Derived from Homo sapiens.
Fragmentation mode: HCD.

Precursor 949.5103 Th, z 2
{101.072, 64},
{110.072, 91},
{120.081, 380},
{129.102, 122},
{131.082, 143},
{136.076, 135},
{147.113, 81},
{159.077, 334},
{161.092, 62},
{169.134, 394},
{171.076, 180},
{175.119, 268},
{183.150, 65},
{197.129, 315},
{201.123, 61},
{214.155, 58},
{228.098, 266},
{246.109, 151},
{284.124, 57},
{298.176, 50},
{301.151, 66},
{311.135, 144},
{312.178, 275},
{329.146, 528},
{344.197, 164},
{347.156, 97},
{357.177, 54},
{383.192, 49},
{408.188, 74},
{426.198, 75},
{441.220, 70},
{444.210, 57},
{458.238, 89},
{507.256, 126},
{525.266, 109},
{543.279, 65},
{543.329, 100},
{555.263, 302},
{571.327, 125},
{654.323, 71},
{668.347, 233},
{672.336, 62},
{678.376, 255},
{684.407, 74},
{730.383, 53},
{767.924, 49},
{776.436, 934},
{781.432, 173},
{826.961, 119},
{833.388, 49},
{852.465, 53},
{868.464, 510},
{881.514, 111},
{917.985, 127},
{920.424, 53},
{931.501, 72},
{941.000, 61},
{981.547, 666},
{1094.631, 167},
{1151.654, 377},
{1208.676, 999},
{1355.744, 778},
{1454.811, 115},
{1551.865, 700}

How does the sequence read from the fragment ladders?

The precursor m/z of 949.5103 at charge 2+ translates to a neutral mass of 1897.006 Da.

y ladder, read from the C-terminal end, beginning with water plus a proton (19.018):
y1 175.119: +156.101 = R
y2 312.178: +137.059 = H
y3 441.220: +129.042 = E
y4 555.263: +114.043 = N
y5 668.347: +113.084 = L/I
y6 781.432: +113.085 = L/I
y7 868.464: +87.032 = S
y8 981.547: +113.083 = L/I
y9 1094.631: +113.084 = L/I
y10 1151.654: +57.023 = G
y11 1208.676: +57.022 = G
y12 1355.744: +147.068 = F
y13 1454.811: +99.067 = V
y14 1551.865: +97.054 = P
Between the last y ion and the whole peptide (MH+): 346.15 = an unread stretch

b ladder, read from the N-terminal end, beginning with a proton (1.007):
b2 159.077: +158.070 = possibly A + S, or G + T (order not shown)
b3 246.109: +87.032 = S
b4 347.156: +101.047 = T
b5 444.210: +97.054 = P
b6 543.279: +99.069 = V

So far the sequence reads [gap 158.070]STPVFGGLLSLLNEHR, with masses in place of the unread parts. Leu and Ile weigh the same, so both are written L.

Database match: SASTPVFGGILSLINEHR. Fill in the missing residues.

SA weighs 158.069, for the gap of 158.070.
Peptide mass: 1897.006 Da (calculated).

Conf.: very high, 99%
Fragment ions: immonium H (110.072) | immonium F (120.081) | a2+ (131.082) | b2+ (159.077) | internal PV-CO (169.134) | y1+ (175.119) | internal PV (197.129) | internal LS (201.123) | b3-H2O+ (228.098) | b3+ (246.109) | internal TPV (298.176) | y2+ (312.178) | b4-H2O+ (329.146) | internal PVF (344.197) | b4+ (347.156) | internal INE (357.177) | b5-H2O+ (426.198) | y3+ (441.220) | b5+ (444.210) | internal PVFGG (458.238) | b6-H2O+ (525.266) | b6+ (543.279) | y4+ (555.263) | internal PVFGGI (571.327) | y5+ (668.347) | b7-H2O+ (672.336) | y12++ (678.376) | y14-NH3++ (767.924) | y14++ (776.436) | y6+ (781.432) | y15++ (826.961) | y7+ (868.464) | prec-NH3++ (941.000) | y8+ (981.547) | y9+ (1094.631) | y10+ (1151.654) | y11+ (1208.676) | y12+ (1355.744) | y13+ (1454.811) | y14+ (1551.865)